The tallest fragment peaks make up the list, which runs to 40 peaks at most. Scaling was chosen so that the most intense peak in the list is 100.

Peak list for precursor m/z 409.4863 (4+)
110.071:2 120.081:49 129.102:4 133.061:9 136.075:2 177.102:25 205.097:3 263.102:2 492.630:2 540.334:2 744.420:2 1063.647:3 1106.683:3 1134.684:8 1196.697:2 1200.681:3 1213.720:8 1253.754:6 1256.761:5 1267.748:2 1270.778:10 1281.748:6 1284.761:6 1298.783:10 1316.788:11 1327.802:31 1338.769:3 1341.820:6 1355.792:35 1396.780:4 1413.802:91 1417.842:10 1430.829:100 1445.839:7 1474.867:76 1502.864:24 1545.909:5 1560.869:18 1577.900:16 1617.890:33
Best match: GFGRIGRLVTRAAFN, probability 0.99
Monoisotopic mass: 1633.9165 Da; Mass error: -0.2 ppm; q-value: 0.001; Source protein: Glyceraldehyde-3-phosphate dehydrogenase (GAPDH, P04406); Position in protein: 10-24; Precursor neutral mass: 1633.916 Da; Stretches of unproven order: G3-R7, L8-R11
Annotated peaks: y13 (1430.829), y13-NH3 (1413.802), a14 (1474.867), F immonium (120.081), b13 (1355.792), a13 (1327.802), a2 (177.102), b14 (1502.864), y14-NH3 (1560.869), y14 (1577.900), y1 (133.061), b11 (1213.720), b12 (1284.761), a12 (1256.761), b13-NH3 (1338.769), b2 (205.097), y11-NH3 (1200.681), y2-NH3 (263.102), b7 (744.420), b11-NH3 (1196.697)

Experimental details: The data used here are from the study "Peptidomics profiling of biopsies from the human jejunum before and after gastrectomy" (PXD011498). Material from Homo sapiens was analysed. Sample details: material: jejunum biopsy tissue; extract: peptides, guanidine HCl homogenate, acetonitrile precipitation, HLB solid phase extraction, reduced and alkylated. Proteolytic digestion was not part of the sample preparation. The experiment used Q Exactive as its mass spectrometer.